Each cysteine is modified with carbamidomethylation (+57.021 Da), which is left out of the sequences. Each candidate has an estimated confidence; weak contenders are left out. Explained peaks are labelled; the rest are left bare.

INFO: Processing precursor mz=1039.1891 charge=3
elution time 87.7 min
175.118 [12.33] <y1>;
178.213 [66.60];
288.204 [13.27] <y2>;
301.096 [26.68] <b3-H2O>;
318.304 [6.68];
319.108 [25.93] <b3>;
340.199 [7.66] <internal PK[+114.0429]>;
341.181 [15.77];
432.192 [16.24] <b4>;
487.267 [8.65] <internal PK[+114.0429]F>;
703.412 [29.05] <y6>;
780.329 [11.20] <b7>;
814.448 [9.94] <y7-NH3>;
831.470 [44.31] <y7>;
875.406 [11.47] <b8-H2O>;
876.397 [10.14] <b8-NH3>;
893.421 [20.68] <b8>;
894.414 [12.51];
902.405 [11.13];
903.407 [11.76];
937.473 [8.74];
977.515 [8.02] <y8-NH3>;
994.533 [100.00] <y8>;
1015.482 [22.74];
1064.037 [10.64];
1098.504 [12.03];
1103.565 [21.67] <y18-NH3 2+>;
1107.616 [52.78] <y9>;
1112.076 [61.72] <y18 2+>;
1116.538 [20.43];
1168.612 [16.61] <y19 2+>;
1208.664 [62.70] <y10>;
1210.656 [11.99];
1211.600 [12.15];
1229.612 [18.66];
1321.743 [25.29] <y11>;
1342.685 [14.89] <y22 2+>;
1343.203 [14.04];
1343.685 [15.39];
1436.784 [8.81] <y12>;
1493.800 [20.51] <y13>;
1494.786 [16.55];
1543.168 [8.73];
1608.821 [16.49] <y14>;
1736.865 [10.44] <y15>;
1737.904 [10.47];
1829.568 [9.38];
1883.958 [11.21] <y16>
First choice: ASCLYGQLPK[+114.0429]FQDGDLTLYQSNTILR (prob. 99%)
PTMs: a diglycine remnant of ubiquitin on K10
Elemental formula: C137H215N37O44S
Theoretical neutral mass: 3114.5444 Da
Precursor error: +0.3 ppm
Intensity explained: 68%
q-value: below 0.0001
Observed mass: 3114.545 Da
Order not shown by the fragments: A1-C3, Y5-Q7, P9-K10, S21-I24

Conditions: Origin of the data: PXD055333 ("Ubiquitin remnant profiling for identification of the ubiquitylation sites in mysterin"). Derived from Homo sapiens. The sample: strain: HEK293T; material: cells; genotype: mysterin RZ finger mutant (H4509A) overexpression; extract: K-ε-GG ubiquitin remnant peptide enrichment. Proteolytic enzyme: trypsin. Instrument used: Orbitrap Fusion Lumos. Fragmentation used: HCD.